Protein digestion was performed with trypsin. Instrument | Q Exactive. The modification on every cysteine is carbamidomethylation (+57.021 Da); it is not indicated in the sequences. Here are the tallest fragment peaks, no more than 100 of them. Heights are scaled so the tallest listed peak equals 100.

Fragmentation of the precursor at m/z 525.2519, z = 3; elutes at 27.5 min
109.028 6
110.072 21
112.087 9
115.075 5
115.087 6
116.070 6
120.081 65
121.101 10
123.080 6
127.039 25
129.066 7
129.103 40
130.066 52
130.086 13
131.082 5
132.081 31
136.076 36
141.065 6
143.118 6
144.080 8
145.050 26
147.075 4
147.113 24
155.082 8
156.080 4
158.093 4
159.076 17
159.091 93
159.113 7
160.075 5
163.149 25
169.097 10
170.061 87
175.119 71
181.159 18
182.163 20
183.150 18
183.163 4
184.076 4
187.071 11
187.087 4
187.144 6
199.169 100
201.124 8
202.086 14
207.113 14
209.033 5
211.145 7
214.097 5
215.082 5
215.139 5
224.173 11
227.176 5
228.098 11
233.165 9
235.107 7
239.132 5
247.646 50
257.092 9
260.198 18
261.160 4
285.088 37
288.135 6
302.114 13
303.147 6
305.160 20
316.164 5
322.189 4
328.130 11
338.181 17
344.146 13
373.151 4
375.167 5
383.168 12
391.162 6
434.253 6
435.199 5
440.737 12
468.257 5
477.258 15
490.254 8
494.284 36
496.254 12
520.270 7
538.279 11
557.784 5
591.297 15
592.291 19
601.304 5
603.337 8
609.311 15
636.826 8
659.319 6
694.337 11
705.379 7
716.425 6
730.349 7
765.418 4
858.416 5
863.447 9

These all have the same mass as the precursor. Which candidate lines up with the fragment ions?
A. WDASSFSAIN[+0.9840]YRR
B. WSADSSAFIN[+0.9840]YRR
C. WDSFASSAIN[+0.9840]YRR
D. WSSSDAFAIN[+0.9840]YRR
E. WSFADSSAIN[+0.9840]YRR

Selected: A, WDASSFSAIN[+0.9840]YRR.

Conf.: 99%
Matched peaks: 175.12 [y1 +R] | 494.28 [y3 +YR] | 247.65 [y3²⁺] | 609.31 [y4 +N[+0.9840]] | 305.16 [y4²⁺] | 440.74 [y7²⁺ +SAI] | 557.78 [y9²⁺ +SF] | 601.30 [y10²⁺ +S] | 636.83 [y11²⁺ +A] | 694.34 [y12²⁺ +D] | 302.11 [b2 +WD] | 373.15 [b3 +A] | 158.09 [y1-NH3] | 477.26 [y3-NH3] | 239.13 [y3-NH3²⁺] | 591.30 [y4-H2O] | 592.29 [y4-NH3] | 863.45 [y7-NH3] | 435.20 [internal N[+0.9840]YR] | 112.09 [immonium R-NH3] | 120.08 [immonium F] | 136.08 [immonium Y] | 159.09 [immonium W]